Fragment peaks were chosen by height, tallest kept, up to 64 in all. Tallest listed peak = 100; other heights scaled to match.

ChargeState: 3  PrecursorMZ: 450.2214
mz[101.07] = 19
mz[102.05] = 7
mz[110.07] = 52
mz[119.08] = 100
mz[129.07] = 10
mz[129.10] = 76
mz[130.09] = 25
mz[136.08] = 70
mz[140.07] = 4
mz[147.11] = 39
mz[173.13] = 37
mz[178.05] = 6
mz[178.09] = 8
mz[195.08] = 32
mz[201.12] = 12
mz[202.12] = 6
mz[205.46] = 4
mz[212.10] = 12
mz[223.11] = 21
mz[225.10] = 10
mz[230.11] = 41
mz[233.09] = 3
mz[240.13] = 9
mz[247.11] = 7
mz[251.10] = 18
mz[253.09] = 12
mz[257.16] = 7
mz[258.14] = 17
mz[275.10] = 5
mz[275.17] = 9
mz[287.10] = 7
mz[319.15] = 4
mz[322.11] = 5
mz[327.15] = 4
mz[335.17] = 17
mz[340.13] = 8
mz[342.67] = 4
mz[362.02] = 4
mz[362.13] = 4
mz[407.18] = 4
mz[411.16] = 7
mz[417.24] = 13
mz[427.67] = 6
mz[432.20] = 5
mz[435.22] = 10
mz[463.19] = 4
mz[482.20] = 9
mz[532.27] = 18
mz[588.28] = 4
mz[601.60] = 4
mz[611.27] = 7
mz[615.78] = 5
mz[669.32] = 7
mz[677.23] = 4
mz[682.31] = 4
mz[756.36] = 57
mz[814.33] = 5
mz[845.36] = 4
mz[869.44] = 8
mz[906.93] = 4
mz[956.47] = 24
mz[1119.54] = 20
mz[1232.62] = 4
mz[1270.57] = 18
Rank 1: TQYSLSHDAAQK, 0.99
Mods: none; Formula: C57H89N17O21; Calculated mass: 1347.6419 Da; Precursor mass error: +0.4 ppm; Explained intensity: 70%; Cleavages seen: 9 of 11; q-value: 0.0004; From protein: Methenyltetrahydrofolate cyclohydrolase (DASC09_014710, A0AAV5QHI4); Position in protein: 872-883; Stretches of unproven order: T1-Q2
Annotated peaks:
129.10,y1-H2O
136.08,immonium Y
756.36,y7
110.07,immonium H
230.11,b2
147.11,y1
173.13,internal SL-CO
130.09,y1-NH3
956.47,y9
223.11,internal YS-CO
1119.54,y10
101.07,immonium Q
532.27,y5
251.10,internal YS
335.17,y6 2+
258.14,y2-NH3
417.24,y4
201.12,internal SL
253.09,internal HD
212.10,b2-H2O
225.10,internal SH
435.22,y8 2+
275.17,y2
340.13,internal SHD
869.44,y8
669.32,y6
411.16,internal SHDA
257.16,y2-H2O
202.12,a2
322.11,internal SHD-H2O
615.78,y11-NH3 2+
463.19,b4-NH3
233.09,internal YS-H2O

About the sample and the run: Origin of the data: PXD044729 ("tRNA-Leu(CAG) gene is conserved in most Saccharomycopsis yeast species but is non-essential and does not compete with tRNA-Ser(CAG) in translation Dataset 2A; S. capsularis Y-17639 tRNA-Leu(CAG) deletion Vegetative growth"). The sample was prepared from Saccharomycopsis capsularis. The study asks whether the conserved tRNA-Leu(CAG) gene in Saccharomycopsis yeasts, which translate CUG as serine, contributes to leucine translation at CUG codons. This dataset covers proteomics of an S. capsularis strain with the single tRNA-Leu(CAG) gene deleted, grown vegetatively, to check the amino acid identity at CUG sites. Experimental condition: strain: NRRL Y-17639; genotype: tRNA-Leu(CAG) deletion; material: cells; medium: YPD agar; time: 3 days vegetative growth. Cleavage enzyme: trypsin. Analysis was carried out on Q Exactive. Fragments with a clear isotope pattern were recalculated as singly charged ions.